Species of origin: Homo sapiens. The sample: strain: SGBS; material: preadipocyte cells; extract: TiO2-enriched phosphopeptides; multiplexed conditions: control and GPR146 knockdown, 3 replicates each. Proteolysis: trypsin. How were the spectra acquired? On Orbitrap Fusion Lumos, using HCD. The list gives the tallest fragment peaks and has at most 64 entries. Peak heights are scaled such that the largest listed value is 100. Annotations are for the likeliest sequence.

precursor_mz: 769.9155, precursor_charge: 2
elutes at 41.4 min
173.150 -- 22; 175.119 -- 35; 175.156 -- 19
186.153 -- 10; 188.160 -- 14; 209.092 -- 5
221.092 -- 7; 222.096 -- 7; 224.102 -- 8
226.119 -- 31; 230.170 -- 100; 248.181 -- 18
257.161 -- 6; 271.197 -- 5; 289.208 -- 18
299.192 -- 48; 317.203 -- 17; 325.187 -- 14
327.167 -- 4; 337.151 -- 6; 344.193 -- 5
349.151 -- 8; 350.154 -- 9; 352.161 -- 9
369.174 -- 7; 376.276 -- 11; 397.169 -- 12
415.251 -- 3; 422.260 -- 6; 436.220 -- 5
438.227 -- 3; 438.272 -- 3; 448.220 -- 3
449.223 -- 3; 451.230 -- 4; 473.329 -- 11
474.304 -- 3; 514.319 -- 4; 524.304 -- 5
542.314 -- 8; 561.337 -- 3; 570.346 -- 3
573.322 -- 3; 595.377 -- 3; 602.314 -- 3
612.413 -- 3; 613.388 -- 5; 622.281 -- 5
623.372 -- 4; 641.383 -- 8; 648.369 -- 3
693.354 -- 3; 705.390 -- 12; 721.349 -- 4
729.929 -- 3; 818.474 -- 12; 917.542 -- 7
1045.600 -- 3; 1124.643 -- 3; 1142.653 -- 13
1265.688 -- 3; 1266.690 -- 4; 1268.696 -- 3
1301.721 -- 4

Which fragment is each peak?
175.119  y1
474.304  y4
561.337  y5
648.369  y6
705.390  y7
818.474  y8
917.542  y9
1045.600  y10
1142.653  y11
397.169  b1
622.281  b3
721.349  b4
257.161  y2-NH3
344.193  y3-NH3
1124.643  y11-H2O
524.304  b3-H3PO4
623.372  b4-H3PO4
369.174  a1
693.354  a4
325.187  int PQV
438.272  int PQVL
230.170  cleaved tag

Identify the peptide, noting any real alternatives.
[TMT6plex]-S[Phospho]PQVLGSSLSVR, 0.90

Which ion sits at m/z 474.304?
For m/z 474.304, the assignment is y4: the last 4 residues (LSVR), charge 1+.